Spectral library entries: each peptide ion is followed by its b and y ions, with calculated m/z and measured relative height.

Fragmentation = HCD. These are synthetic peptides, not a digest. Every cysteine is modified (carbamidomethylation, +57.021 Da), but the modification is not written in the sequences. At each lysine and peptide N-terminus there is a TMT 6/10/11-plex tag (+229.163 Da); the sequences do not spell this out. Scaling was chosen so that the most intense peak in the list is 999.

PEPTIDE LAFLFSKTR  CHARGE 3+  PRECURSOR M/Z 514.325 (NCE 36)
1198.715 / 110 = y8; 1127.677 / 90 = y7
980.609 / 120 = y6; 908.544 / 40 = b6
867.525 / 230 = y5; 821.512 / 110 = b5
720.457 / 140 = y4; 683.929 / 460 = b8++
674.444 / 689 = b4; 633.405 / 370 = b7++
599.861 / 669 = y8++; 564.342 / 250 = y7++
561.360 / 999 = b3; 490.808 / 110 = y6++
434.266 / 130 = y5++; 414.291 / 440 = b2
360.732 / 90 = y4++; 343.254 / 310 = b1
317.216 / 30 = y3++; 276.167 / 70 = y2
175.119 / 589 = y1

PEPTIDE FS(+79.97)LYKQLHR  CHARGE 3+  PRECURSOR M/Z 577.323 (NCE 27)
820.384 / 30 = b4; 778.426 / 450 = b8++
709.896 / 120 = b7++; 677.366 / 40 = y8++
653.354 / 120 = b6++; 593.867 / 999 = y7++
589.325 / 210 = b5++; 553.320 / 100 = y4
544.237 / 190 = b2; 537.325 / 290 = y6++
455.793 / 280 = y5++; 425.262 / 60 = y3
377.239 / 90 = b1; 312.178 / 130 = y2
175.119 / 759 = y1

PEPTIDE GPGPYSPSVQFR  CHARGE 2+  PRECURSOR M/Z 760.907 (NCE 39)
1234.621 / 360 = y11; 1199.626 / 100 = b10
1137.569 / 180 = y10; 1080.547 / 220 = y9
1071.567 / 150 = b9; 983.495 / 90 = y8
972.499 / 270 = b8; 885.467 / 20 = b7
820.431 / 280 = y7; 788.414 / 639 = b6
733.399 / 480 = y6; 701.382 / 430 = b5
636.346 / 50 = y5; 617.814 / 50 = y11++
549.314 / 80 = y4; 540.777 / 30 = y9++
538.319 / 30 = b4; 450.246 / 120 = y3
441.266 / 549 = b3; 384.244 / 80 = b2
367.203 / 20 = y6++; 322.187 / 160 = y2
287.192 / 999 = b1; 175.119 / 659 = y1

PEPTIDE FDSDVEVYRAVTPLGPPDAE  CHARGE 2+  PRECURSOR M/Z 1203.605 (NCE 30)
1914.944 / 20 = y18; 1878.980 / 20 = b15
1821.958 / 10 = b14; 1712.885 / 30 = y16
1613.817 / 10 = y15; 1611.822 / 60 = b12
1510.774 / 50 = b11; 1484.774 / 30 = y14
1385.706 / 60 = y13; 1340.668 / 20 = b9
1222.643 / 40 = y12; 1184.567 / 40 = b8
1130.078 / 150 = b19++; 1094.560 / 999 = b18++
1037.046 / 20 = b17++; 1021.504 / 130 = b7
988.520 / 130 = b16++; 939.994 / 270 = b15++
922.436 / 180 = b6; 911.483 / 210 = b14++
896.436 / 170 = y9; 854.941 / 30 = b13++
806.414 / 120 = b12++; 795.388 / 490 = y8
793.393 / 130 = b5; 755.891 / 40 = b11++
706.356 / 20 = b10++; 698.336 / 40 = y7
694.325 / 689 = b4; 585.251 / 340 = y6
579.298 / 70 = b3; 528.230 / 869 = y5
492.266 / 689 = b2; 431.177 / 110 = y4
377.239 / 200 = b1

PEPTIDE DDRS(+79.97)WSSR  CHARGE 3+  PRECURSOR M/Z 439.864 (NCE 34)
535.262 / 310 = y4; 487.198 / 210 = y7++
460.224 / 420 = b2; 392.165 / 90 = b4++
349.183 / 559 = y3; 345.197 / 999 = b1
308.666 / 519 = b3++; 262.151 / 170 = y2
175.119 / 529 = y1

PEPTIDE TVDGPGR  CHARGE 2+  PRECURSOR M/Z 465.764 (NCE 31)
756.409 / 70 = b6; 602.335 / 150 = b4
600.310 / 10 = y6; 545.313 / 819 = b3
430.286 / 20 = b2; 386.215 / 999 = y4
331.218 / 60 = b1; 329.193 / 10 = y3
175.119 / 120 = y1

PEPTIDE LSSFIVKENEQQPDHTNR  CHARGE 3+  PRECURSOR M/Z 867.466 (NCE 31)
1367.594 / 53 = y11; 1238.551 / 84 = y10
1213.639 / 231 = b17++; 1129.572 / 210 = y17++
1106.094 / 32 = b15++; 1086.056 / 74 = y16++
1042.540 / 53 = y15++; 1037.565 / 957 = b14++
995.465 / 116 = y8; 969.006 / 63 = y14++
931.525 / 473 = b12++; 912.464 / 84 = y13++
876.539 / 126 = b6; 803.466 / 284 = b10++
777.471 / 105 = b5; 739.348 / 263 = y6
738.945 / 137 = b9++; 681.924 / 158 = b8++
664.387 / 84 = b4; 642.295 / 21 = y5
617.402 / 95 = b7++; 527.268 / 999 = y4
517.318 / 42 = b3; 430.286 / 53 = b2
390.210 / 42 = y3; 343.254 / 147 = b1
289.162 / 32 = y2; 175.119 / 95 = y1

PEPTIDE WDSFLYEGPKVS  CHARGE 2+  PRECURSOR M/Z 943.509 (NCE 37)
1470.768 / 60 = y11; 1355.741 / 100 = y10
1227.588 / 110 = b8; 1170.567 / 220 = b7
1121.640 / 130 = y8; 1041.524 / 280 = b6
1008.556 / 220 = y7; 890.987 / 130 = b11++
878.461 / 529 = b5; 845.493 / 280 = y6
841.453 / 380 = b10++; 765.377 / 619 = b4
716.450 / 869 = y5; 659.429 / 490 = y4
618.308 / 360 = b3; 531.276 / 999 = b2
416.250 / 320 = b1

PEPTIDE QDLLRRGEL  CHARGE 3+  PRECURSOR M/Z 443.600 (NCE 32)
699.424 / 10 = b4; 586.340 / 306 = b3
486.285 / 20 = y8++; 474.267 / 194 = y4
473.256 / 999 = b2; 428.772 / 968 = y7++
428.266 / 41 = b5++; 372.230 / 500 = y6++
358.229 / 82 = b1; 315.688 / 10 = y5++
132.102 / 61 = y1

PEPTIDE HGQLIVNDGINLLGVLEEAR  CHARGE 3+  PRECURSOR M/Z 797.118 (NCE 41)
1611.870 / 20 = y15; 1512.802 / 30 = y14
1398.759 / 30 = y13; 1283.732 / 80 = y12
1276.721 / 20 = b10; 1226.710 / 20 = y11
1163.637 / 150 = b9; 1113.626 / 280 = y10
1106.616 / 80 = b8; 999.583 / 140 = y9
991.589 / 90 = b7; 886.499 / 460 = y8
877.546 / 280 = b6; 778.477 / 699 = b5
773.415 / 729 = y7; 752.428 / 20 = b12++
716.394 / 100 = y6; 695.886 / 20 = b11++
665.393 / 999 = b4; 638.864 / 20 = b10++
617.325 / 190 = y5; 582.322 / 210 = b9++
553.811 / 110 = b8++; 552.309 / 829 = b3
504.241 / 100 = y4; 496.298 / 50 = b7++
439.276 / 80 = b6++; 424.251 / 120 = b2
389.742 / 260 = b5++; 375.199 / 150 = y3
367.229 / 200 = b1; 333.200 / 649 = b4++
276.658 / 440 = b3++; 246.156 / 310 = y2
175.119 / 250 = y1